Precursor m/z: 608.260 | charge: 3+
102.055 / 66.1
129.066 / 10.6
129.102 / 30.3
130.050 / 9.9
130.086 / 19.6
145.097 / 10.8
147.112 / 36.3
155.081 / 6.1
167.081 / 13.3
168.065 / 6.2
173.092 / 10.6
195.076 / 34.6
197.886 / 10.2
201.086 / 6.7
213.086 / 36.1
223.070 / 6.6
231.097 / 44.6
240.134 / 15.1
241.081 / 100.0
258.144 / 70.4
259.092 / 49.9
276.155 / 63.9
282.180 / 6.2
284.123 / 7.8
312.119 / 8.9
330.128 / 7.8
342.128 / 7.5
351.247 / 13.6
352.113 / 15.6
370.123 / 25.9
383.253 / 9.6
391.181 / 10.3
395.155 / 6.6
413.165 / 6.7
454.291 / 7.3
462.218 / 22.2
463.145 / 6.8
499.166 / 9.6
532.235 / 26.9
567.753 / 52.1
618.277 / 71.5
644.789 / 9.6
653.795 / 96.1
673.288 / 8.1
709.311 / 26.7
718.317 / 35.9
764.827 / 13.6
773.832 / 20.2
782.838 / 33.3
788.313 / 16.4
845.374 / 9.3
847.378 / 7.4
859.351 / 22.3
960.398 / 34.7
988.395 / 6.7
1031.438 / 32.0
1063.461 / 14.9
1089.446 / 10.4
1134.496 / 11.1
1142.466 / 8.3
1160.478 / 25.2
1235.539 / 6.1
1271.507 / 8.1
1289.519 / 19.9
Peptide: EEEEATASERNDADEK
Confidence: strong, 90%
Share of listed intensity explained: 69%
Bonds covered: 10 of 15
From protein: G patch domain-containing protein 4 (GPATCH4, Q5T3I0)
Neutral mass: 1821.758 Da
Residues the ladder does not order: S8-D12
Assignments: [(241.081, "b2-H2O+"), (653.795, "y12++"), (618.277, "y11++"), (258.144, "y2-H2O+"), (102.055, "a1+"), (276.155, "y2+"), (567.753, "y10++"), (259.092, "b2+"), (231.097, "a2+"), (147.112, "y1+"), (718.317, "y13++"), (782.838, "y14++"), (129.102, "y1-H2O+"), (532.235, "y9++"), (709.311, "y13-H2O++"), (370.123, "b3-H2O+"), (462.218, "y4+"), (773.832, "y14-H2O++"), (130.086, "y1-NH3+"), (1063.461, "y9+"), (1134.496, "y10+"), (145.097, "int AT-CO"), (173.092, "int AT"), (391.181, "y3+"), (644.789, "y12-H2O++"), (499.166, "b4-H2O+"), (312.119, "int EEA-H2O"), (330.128, "int EEA"), (201.086, "int EA"), (1235.539, "y11+"), (155.081, "int AT-H2O")]

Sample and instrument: Derived from Homo sapiens. Conditions of this sample: strain: HEK293; material: cells; extract: total proteome; method: SILAC labelling; fraction: 03. Proteins were digested with trypsin. How were the ions fragmented? By HCD.